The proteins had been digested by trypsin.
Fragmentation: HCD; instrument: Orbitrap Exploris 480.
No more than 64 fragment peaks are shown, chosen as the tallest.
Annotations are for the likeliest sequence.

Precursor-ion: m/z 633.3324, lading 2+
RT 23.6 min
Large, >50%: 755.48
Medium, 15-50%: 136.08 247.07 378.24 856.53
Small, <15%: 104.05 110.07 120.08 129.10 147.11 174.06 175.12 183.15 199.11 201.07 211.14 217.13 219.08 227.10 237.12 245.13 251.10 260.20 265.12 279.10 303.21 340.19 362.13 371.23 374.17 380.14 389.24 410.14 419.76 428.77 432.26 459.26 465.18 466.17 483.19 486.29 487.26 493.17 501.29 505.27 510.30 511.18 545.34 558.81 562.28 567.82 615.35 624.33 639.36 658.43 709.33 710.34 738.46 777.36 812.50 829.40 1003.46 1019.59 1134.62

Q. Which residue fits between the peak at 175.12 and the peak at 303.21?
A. Gap: 128.09 | Match: lysine (K) | Residue mass: 128.09

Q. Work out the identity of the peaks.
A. 175.12 y1 | 303.21 y2 | 432.26 y3 | 545.34 y4 | 658.43 y5 | 755.48 y6 | 378.24 y6^2+ | 856.53 y7 | 428.77 y7^2+ | 1019.59 y8 | 510.30 y8^2+ | 1134.62 y9 | 567.82 y9^2+ | 247.07 b2 | 410.14 b3 | 511.18 b4 | 738.46 y6-NH3 | 419.76 y7-H2O^2+ | 501.29 y8-H2O^2+ | 558.81 y9-H2O^2+ | 493.17 b4-H2O | 219.08 a2 | 483.19 a4 | 624.33 prec-H2O^2+ | 183.15 int PL-CO | 199.11 int TP | 211.14 int PL | 237.12 int YT-CO | 251.10 int DY-CO | 265.12 int YT | 279.10 int DY | 362.13 int DYT-H2O | 371.23 int IEK | 380.14 int DYT | 104.05 imm M | 136.08 imm Y

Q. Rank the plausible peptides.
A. MDYTPLIEKR [very high]

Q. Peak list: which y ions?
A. y1, y2, y3, y4, y5, y6, y7, y8 and y9.

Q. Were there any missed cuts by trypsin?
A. The chain stayed uncut after K9, which makes 1.

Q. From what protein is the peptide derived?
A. Peptide chain release factor 1 (prfA, B2UL99), residues 1 to 10.

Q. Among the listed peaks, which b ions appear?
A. b2, b3 and b4.